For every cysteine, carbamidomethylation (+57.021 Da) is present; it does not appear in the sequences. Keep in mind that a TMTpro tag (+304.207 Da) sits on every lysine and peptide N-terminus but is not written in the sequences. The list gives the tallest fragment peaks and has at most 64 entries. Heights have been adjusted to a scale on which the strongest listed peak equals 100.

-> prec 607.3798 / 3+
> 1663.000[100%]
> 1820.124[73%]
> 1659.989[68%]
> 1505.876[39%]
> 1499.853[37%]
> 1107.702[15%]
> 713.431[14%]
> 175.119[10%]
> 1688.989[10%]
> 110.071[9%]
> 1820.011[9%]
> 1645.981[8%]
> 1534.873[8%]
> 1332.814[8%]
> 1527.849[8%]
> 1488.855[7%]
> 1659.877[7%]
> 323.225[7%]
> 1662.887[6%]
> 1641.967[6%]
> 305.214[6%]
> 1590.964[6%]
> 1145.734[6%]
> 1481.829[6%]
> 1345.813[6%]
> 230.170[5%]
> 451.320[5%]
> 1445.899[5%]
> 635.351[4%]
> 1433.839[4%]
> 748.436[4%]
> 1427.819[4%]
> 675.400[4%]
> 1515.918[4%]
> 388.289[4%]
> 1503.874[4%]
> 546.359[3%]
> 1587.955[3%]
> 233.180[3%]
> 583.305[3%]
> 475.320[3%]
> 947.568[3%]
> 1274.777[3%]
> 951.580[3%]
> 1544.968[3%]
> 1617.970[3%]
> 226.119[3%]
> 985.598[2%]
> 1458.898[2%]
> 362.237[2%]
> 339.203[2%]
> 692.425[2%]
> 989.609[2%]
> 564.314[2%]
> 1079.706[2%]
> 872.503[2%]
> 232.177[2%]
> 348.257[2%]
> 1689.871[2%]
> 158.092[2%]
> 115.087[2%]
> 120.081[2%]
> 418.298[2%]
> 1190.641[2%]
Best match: GLAEKPQLVTR
Reliability: 99%
Theoretical neutral mass: 1819.1177 Da
Mass error: -0.1 ppm
Intensity explained: 28%
Cleavages seen: 9 of 10
Protein's organism: Rattus norvegicus
Termini: one end was not made by the enzyme
Stretches of unproven order: P6-Q7
Peak labels: 1820.124 prec; 1107.702 b5; 713.431 y6; 175.119 y1; 1332.814 b7; 305.214 tag ion; 1145.734 y7; 1345.813 y9; 1445.899 b8; 675.400 b4; 546.359 b3; 475.320 b2; 1274.777 y8; 1544.968 b9; 1458.898 y10; 362.237 b1; 1079.706 a5; 158.092 y1-NH3

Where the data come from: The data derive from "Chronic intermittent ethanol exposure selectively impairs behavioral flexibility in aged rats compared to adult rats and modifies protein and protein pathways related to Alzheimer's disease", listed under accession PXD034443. The sample under study is from Rattus norvegicus. Experimental condition: material: hippocampus; time: aged (70 weeks old at start); tmt mix: ethanol gavage and water gavage rats; fraction: 12. The sample was digested using trypsin. Instrument: Q Exactive HF.